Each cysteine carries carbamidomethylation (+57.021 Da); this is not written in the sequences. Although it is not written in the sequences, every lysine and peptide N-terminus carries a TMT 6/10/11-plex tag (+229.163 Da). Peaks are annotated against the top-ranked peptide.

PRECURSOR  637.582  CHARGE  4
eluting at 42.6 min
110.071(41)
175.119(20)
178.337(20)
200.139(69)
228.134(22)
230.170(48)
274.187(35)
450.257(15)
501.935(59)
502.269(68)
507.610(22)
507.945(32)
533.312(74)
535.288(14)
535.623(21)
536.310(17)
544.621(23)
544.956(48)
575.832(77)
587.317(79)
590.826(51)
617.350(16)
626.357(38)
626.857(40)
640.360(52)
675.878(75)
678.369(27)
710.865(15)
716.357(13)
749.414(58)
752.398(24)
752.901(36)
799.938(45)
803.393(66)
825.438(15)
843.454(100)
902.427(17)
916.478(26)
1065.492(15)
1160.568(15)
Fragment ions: y5+ = 587.317, b6++ = 575.832, b9+++ iso1 = 502.269, y7+ = 803.393, b9+++ = 501.935, whole tag = 230.170, immonium H = 110.071, b7++ iso1 = 626.857, b7++ = 626.357, b9++ iso1 = 752.901, y2+ = 274.187, b4+ = 678.369, y8+ = 916.478, b9++ = 752.398, b10+++ = 544.621, y1+ = 175.119, b7-H2O++ = 617.350, b2+ = 450.257, y6+ = 716.357
Peptide candidates:
#1 GYLN(+0.98)KDTHDQLSEPSEVR [very strong]
Elemental formula: C104[13C]8H177N27[15N]2O38
Theoretical neutral mass: 2546.3018 Da
Cleavages seen: 11 of 17
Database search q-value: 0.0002
From protein: Plectin (PLEC, Q15149)
Position in protein: 3964-3981
Species: Homo sapiens
Observed mass: 2546.299 Da

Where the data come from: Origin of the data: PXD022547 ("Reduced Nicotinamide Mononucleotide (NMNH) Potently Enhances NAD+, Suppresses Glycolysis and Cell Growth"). Sample organism: Homo sapiens. Experimental condition: material: cultured cells. The peptides result from digestion with trypsin. Instrument = Orbitrap Fusion Lumos; fragmentation = HCD.